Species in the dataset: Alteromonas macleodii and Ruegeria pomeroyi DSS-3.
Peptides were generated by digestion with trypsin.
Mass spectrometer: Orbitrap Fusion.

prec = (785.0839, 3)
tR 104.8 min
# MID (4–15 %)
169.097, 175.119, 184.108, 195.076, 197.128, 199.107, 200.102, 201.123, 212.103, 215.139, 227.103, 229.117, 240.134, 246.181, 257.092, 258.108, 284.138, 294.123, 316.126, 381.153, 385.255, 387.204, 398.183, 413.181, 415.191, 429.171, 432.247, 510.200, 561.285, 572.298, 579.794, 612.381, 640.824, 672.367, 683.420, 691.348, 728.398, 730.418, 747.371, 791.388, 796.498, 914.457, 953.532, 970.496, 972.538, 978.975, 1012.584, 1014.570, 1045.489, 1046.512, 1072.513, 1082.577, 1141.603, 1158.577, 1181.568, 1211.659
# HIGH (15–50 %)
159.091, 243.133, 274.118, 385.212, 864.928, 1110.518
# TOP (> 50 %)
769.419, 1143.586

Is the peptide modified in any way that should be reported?
None to report.

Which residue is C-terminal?
R = arginine.

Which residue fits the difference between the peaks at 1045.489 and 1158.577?
With a residue mass of 113.084, leucine or isoleucine (L/I) matches the gap of 113.088.

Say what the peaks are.
175.119 → y1+
385.255 → y3+
672.367 → y6+
769.419 → y7+
385.212 → y7++
953.532 → y9+
1082.577 → y10+
1141.603 → y20++
429.171 → b4+
1045.489 → b9+
1158.577 → b10+
579.794 → b10++

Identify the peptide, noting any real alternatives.
1. ANNEPYKVELIEAIPGTEPIR (99%)
Likely also present: NPWEVFAETHPEGTVVEGEVK (3+, m/z 785.38): b2+ 212.103, y2+ 246.181, b3+ 398.183, y4+ 432.247, y5+ 561.285, y11+ 1143.586